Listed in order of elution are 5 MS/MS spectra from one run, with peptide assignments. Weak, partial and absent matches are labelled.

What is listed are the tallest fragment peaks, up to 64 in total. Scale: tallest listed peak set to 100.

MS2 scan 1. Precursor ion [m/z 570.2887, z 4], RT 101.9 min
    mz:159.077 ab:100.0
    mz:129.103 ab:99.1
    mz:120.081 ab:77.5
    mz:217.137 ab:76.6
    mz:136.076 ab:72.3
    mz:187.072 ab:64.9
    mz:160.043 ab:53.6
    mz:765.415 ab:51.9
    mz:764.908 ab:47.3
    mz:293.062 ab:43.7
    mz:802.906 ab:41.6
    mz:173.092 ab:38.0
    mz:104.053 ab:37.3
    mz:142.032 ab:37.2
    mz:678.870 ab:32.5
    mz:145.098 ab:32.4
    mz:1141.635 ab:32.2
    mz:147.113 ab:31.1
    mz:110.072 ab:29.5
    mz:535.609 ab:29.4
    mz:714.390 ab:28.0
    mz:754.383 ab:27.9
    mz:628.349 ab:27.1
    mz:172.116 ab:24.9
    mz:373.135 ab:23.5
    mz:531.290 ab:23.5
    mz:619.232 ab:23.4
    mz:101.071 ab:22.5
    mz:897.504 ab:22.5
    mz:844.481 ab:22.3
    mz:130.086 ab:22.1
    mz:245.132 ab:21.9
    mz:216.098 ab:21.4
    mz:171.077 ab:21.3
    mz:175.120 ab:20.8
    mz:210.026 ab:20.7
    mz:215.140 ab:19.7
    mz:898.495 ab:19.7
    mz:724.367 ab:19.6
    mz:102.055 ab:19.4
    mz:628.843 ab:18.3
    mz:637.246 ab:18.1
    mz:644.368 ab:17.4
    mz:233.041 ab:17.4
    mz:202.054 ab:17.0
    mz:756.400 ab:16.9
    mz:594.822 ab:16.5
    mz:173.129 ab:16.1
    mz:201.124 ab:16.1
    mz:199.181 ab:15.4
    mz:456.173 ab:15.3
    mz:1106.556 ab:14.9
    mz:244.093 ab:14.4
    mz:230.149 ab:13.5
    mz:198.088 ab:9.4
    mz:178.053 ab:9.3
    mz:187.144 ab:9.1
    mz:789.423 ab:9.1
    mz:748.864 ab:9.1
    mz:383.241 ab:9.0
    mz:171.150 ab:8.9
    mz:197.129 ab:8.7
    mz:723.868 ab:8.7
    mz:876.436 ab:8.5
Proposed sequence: DAGEYTITATNPFGTKVEHVK [high]
Identified fragments:
    mz:159.077 ab:100.0 a2
    mz:129.103 ab:99.1 y1-H2O
    mz:120.081 ab:77.5 Imm-F
    mz:217.137 ab:76.6 n/a
    mz:136.076 ab:72.3 Imm-Y
    mz:187.072 ab:64.9 b2
    mz:160.043 ab:53.6 n/a
    mz:765.415 ab:51.9 y14 2+ isotope
    mz:764.908 ab:47.3 y14 2+
    mz:293.062 ab:43.7 n/a
    mz:802.906 ab:41.6 n/a
    mz:173.092 ab:38.0 n/a
    mz:104.053 ab:37.3 n/a
    mz:142.032 ab:37.2 n/a
    mz:678.870 ab:32.5 y12 2+
    mz:145.098 ab:32.4 n/a
    mz:1141.635 ab:32.2 y10
    mz:147.113 ab:31.1 y1
    mz:110.072 ab:29.5 Imm-H
    mz:535.609 ab:29.4 n/a
    mz:714.390 ab:28.0 y13 2+
    mz:754.383 ab:27.9 n/a
    mz:628.349 ab:27.1 y11 2+
    mz:172.116 ab:24.9 n/a
    mz:373.135 ab:23.5 b4
    mz:531.290 ab:23.5 int PFGTK
    mz:619.232 ab:23.4 b6-H2O
    mz:101.071 ab:22.5 n/a
    mz:897.504 ab:22.5 y8
    mz:844.481 ab:22.3 n/a
    mz:130.086 ab:22.1 y1-NH3
    mz:245.132 ab:21.9 n/a
    mz:216.098 ab:21.4 a3
    mz:171.077 ab:21.3 n/a
    mz:175.120 ab:20.8 n/a
    mz:210.026 ab:20.7 n/a
    mz:215.140 ab:19.7 n/a
    mz:898.495 ab:19.7 n/a
    mz:724.367 ab:19.6 n/a
    mz:102.055 ab:19.4 Imm-E
    mz:628.843 ab:18.3 n/a
    mz:637.246 ab:18.1 b6
    mz:644.368 ab:17.4 n/a
    mz:233.041 ab:17.4 n/a
    mz:202.054 ab:17.0 n/a
    mz:756.400 ab:16.9 y14-NH3 2+
    mz:594.822 ab:16.5 n/a
    mz:173.129 ab:16.1 n/a
    mz:201.124 ab:16.1 n/a
    mz:199.181 ab:15.4 n/a
    mz:456.173 ab:15.3 n/a
    mz:1106.556 ab:14.9 n/a
    mz:244.093 ab:14.4 b3
    mz:230.149 ab:13.5 n/a
    mz:198.088 ab:9.4 n/a
    mz:178.053 ab:9.3 n/a
    mz:187.144 ab:9.1 n/a
    mz:789.423 ab:9.1 n/a
    mz:748.864 ab:9.1 n/a
    mz:383.241 ab:9.0 y3
    mz:171.150 ab:8.9 n/a
    mz:197.129 ab:8.7 n/a
    mz:723.868 ab:8.7 n/a
    mz:876.436 ab:8.5 n/a

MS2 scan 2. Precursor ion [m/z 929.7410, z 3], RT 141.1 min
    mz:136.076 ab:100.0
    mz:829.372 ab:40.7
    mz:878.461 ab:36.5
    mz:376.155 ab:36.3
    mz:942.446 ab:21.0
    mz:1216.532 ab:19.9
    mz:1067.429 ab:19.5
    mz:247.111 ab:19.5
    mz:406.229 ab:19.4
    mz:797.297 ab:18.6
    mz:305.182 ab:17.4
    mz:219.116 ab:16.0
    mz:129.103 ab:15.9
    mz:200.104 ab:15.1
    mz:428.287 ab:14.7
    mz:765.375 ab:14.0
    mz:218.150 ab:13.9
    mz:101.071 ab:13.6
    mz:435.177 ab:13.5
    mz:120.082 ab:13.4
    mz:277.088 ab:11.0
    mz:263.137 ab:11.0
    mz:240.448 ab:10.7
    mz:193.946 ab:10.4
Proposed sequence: M(ox)VEYEEAQAYADDNSLLFM(ox)ETSAK [fairly high]
Identified fragments:
    mz:136.076 ab:100.0 Imm-Y
    mz:829.372 ab:40.7 y7
    mz:878.461 ab:36.5 y8-CH4SO
    mz:376.155 ab:36.3 b3
    mz:942.446 ab:21.0 y8
    mz:1216.532 ab:19.9 n/a
    mz:1067.429 ab:19.5 b9
    mz:247.111 ab:19.5 b2
    mz:406.229 ab:19.4 y4
    mz:797.297 ab:18.6 b6
    mz:305.182 ab:17.4 y3
    mz:219.116 ab:16.0 a2
    mz:129.103 ab:15.9 y1-H2O
    mz:200.104 ab:15.1 int AQ
    mz:428.287 ab:14.7 n/a
    mz:765.375 ab:14.0 y7-CH4SO
    mz:218.150 ab:13.9 y2
    mz:101.071 ab:13.6 Imm-Q
    mz:435.177 ab:13.5 n/a
    mz:120.082 ab:13.4 Imm-F
    mz:277.088 ab:11.0 n/a
    mz:263.137 ab:11.0 n/a
    mz:240.448 ab:10.7 n/a
    mz:193.946 ab:10.4 n/a

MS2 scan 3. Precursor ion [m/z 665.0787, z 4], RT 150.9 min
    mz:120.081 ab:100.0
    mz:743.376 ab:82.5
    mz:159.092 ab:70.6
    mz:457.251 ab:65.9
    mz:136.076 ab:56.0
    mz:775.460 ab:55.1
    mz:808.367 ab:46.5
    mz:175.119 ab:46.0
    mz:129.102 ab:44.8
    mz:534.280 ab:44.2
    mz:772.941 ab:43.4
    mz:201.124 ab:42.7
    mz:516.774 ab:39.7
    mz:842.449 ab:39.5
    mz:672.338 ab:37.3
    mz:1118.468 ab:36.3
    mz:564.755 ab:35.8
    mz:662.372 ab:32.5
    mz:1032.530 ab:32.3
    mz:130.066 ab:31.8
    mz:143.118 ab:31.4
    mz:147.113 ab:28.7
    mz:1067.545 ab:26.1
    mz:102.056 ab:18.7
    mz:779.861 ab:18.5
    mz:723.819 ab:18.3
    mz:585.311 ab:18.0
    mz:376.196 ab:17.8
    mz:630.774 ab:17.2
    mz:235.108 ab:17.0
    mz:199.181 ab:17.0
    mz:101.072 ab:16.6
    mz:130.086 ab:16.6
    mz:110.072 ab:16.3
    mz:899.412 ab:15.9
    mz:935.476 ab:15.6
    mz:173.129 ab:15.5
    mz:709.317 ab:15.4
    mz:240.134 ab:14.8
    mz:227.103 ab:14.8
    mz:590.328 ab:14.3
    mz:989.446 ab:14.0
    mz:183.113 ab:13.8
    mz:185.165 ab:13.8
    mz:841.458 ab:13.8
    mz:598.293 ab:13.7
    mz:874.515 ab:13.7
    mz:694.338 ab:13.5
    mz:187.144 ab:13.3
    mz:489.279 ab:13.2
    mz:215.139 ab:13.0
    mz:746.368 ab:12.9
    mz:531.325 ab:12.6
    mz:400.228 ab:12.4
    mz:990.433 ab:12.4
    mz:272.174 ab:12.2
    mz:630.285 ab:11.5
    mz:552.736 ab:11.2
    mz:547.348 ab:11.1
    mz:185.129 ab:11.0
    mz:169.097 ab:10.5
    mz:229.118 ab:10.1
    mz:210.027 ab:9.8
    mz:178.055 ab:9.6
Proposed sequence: NDPGHHIIEDMWLGVTVASQGPAGR [fairly high]
Identified fragments:
    mz:120.081 ab:100.0 n/a
    mz:743.376 ab:82.5 y8
    mz:159.092 ab:70.6 Imm-W
    mz:457.251 ab:65.9 y5
    mz:136.076 ab:56.0 n/a
    mz:775.460 ab:55.1 n/a
    mz:808.367 ab:46.5 b14 2+
    mz:175.119 ab:46.0 y1
    mz:129.102 ab:44.8 n/a
    mz:534.280 ab:44.2 n/a
    mz:772.941 ab:43.4 n/a
    mz:201.124 ab:42.7 n/a
    mz:516.774 ab:39.7 n/a
    mz:842.449 ab:39.5 y9
    mz:672.338 ab:37.3 y7
    mz:1118.468 ab:36.3 n/a
    mz:564.755 ab:35.8 b10 2+
    mz:662.372 ab:32.5 n/a
    mz:1032.530 ab:32.3 n/a
    mz:130.066 ab:31.8 n/a
    mz:143.118 ab:31.4 n/a
    mz:147.113 ab:28.7 n/a
    mz:1067.545 ab:26.1 n/a
    mz:102.056 ab:18.7 Imm-E
    mz:779.861 ab:18.5 b13 2+
    mz:723.819 ab:18.3 n/a
    mz:585.311 ab:18.0 y6
    mz:376.196 ab:17.8 n/a
    mz:630.774 ab:17.2 n/a
    mz:235.108 ab:17.0 n/a
    mz:199.181 ab:17.0 n/a
    mz:101.072 ab:16.6 Imm-Q
    mz:130.086 ab:16.6 n/a
    mz:110.072 ab:16.3 Imm-H
    mz:899.412 ab:15.9 b16-H2O 2+
    mz:935.476 ab:15.6 y18-NH3 2+
    mz:173.129 ab:15.5 n/a
    mz:709.317 ab:15.4 n/a
    mz:240.134 ab:14.8 n/a
    mz:227.103 ab:14.8 n/a
    mz:590.328 ab:14.3 n/a
    mz:989.446 ab:14.0 n/a
    mz:183.113 ab:13.8 n/a
    mz:185.165 ab:13.8 n/a
    mz:841.458 ab:13.8 n/a
    mz:598.293 ab:13.7 n/a
    mz:874.515 ab:13.7 n/a
    mz:694.338 ab:13.5 n/a
    mz:187.144 ab:13.3 n/a
    mz:489.279 ab:13.2 n/a
    mz:215.139 ab:13.0 n/a
    mz:746.368 ab:12.9 n/a
    mz:531.325 ab:12.6 n/a
    mz:400.228 ab:12.4 y4
    mz:990.433 ab:12.4 n/a
    mz:272.174 ab:12.2 n/a
    mz:630.285 ab:11.5 b11 2+
    mz:552.736 ab:11.2 n/a
    mz:547.348 ab:11.1 n/a
    mz:185.129 ab:11.0 n/a
    mz:169.097 ab:10.5 n/a
    mz:229.118 ab:10.1 n/a
    mz:210.027 ab:9.8 n/a
    mz:178.055 ab:9.6 n/a

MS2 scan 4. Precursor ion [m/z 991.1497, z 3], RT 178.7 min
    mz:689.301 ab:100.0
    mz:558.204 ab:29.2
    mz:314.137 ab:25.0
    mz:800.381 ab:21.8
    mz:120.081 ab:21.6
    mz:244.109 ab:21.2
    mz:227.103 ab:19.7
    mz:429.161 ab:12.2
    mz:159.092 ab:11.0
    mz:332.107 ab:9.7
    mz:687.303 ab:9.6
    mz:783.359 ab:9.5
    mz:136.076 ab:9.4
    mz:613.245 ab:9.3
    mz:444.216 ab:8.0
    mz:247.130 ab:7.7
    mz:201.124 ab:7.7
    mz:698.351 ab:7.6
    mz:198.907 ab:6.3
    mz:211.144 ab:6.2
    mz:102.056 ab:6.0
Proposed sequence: GWISENIPIVITTEPTDDTTVPESEDL [low]
Identified fragments:
    mz:689.301 ab:100.0 y6
    mz:558.204 ab:29.2 int PESED
    mz:314.137 ab:25.0 n/a
    mz:800.381 ab:21.8 b7
    mz:120.081 ab:21.6 n/a
    mz:244.109 ab:21.2 b2
    mz:227.103 ab:19.7 int EP
    mz:429.161 ab:12.2 int PTDD
    mz:159.092 ab:11.0 Imm-W
    mz:332.107 ab:9.7 int TDD
    mz:687.303 ab:9.6 b6
    mz:783.359 ab:9.5 b7-NH3
    mz:136.076 ab:9.4 n/a
    mz:613.245 ab:9.3 n/a
    mz:444.216 ab:8.0 b4
    mz:247.130 ab:7.7 y2
    mz:201.124 ab:7.7 int IS
    mz:698.351 ab:7.6 n/a
    mz:198.907 ab:6.3 n/a
    mz:211.144 ab:6.2 int IP
    mz:102.056 ab:6.0 Imm-E

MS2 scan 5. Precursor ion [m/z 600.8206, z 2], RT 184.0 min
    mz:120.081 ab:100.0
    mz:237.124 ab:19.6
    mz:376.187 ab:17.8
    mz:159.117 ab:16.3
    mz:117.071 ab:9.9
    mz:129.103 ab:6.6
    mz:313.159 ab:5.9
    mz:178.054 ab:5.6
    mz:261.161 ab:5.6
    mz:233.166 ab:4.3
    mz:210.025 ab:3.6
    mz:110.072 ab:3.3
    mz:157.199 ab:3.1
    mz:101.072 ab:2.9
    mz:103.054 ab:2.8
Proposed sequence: FLDFITNIFA [fairly high]
Identified fragments:
    mz:120.081 ab:100.0 Imm-F
    mz:237.124 ab:19.6 y2
    mz:376.187 ab:17.8 b3
    mz:159.117 ab:16.3 n/a
    mz:117.071 ab:9.9 n/a
    mz:129.103 ab:6.6 n/a
    mz:313.159 ab:5.9 n/a
    mz:178.054 ab:5.6 n/a
    mz:261.161 ab:5.6 b2
    mz:233.166 ab:4.3 a2
    mz:210.025 ab:3.6 n/a
    mz:110.072 ab:3.3 n/a
    mz:157.199 ab:3.1 n/a
    mz:101.072 ab:2.9 n/a
    mz:103.054 ab:2.8 n/a

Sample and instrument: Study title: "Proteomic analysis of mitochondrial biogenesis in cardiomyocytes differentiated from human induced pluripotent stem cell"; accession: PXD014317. The study's record names Homo sapiens and Mus musculus. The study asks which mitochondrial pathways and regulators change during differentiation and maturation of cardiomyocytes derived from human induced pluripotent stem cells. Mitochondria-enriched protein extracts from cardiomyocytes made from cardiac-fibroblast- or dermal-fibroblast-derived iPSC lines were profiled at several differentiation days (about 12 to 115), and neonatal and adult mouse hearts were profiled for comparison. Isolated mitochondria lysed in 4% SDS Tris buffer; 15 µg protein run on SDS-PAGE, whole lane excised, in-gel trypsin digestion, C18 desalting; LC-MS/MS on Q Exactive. Digested with trypsin. Acquired on Q Exactive.